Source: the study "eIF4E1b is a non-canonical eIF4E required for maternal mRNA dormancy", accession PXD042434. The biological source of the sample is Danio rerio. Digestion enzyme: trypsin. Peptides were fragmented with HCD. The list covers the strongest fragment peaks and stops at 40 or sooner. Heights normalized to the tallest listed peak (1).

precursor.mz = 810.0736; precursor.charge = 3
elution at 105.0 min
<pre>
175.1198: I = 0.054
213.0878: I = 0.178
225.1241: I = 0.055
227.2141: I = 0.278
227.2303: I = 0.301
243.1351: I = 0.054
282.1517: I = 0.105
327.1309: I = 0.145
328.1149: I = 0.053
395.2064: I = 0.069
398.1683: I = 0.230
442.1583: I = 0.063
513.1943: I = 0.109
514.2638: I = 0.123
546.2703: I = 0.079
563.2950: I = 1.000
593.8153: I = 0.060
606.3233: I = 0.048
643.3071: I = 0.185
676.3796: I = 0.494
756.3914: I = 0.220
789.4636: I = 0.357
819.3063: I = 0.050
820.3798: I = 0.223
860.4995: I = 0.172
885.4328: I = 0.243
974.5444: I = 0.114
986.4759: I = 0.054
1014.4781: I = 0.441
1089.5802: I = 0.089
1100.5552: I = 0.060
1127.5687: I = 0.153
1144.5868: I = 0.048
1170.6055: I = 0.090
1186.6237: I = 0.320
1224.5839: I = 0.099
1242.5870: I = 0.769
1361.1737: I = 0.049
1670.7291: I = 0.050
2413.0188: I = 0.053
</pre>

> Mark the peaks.
175.1198: y1 +R
395.2064: y3 +GY
563.2950: y5 +PA
282.1517: y5^2
676.3796: y6 +L
789.4636: y7 +L
860.4995: y8 +A
974.5444: y9 +N
1089.5802: y10 +D
1186.6237: y11 +P
593.8153: y11^2
514.2638: b4
643.3071: b5 +E
756.3914: b6 +L
885.4328: b7 +E
1014.4781: b8 +E
1127.5687: b9 +L
1242.5870: b10 +D
820.3798: b14^2
546.2703: y5-NH3
1224.5839: b10-H2O
986.4759: a8
213.0878: internal DP
225.1241: internal LE-H2O
243.1351: internal LE
327.1309: internal PDN
328.1149: internal DPD
398.1683: internal PDNA
442.1583: internal DPDN

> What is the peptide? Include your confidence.
RLEDELEELDPDNALLPAGYR [very strong]

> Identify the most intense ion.
The signal at m/z 563.2950 corresponds to y5, namely the last 5 residues (PAGYR), charge 1+.

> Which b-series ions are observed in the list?
b4, b5, b6, b7, b8, b9, b10 and b14.

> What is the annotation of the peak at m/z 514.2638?
The peak at m/z 514.2638 is the ion b4, which here means the first 4 residues (RLED), charge 1+.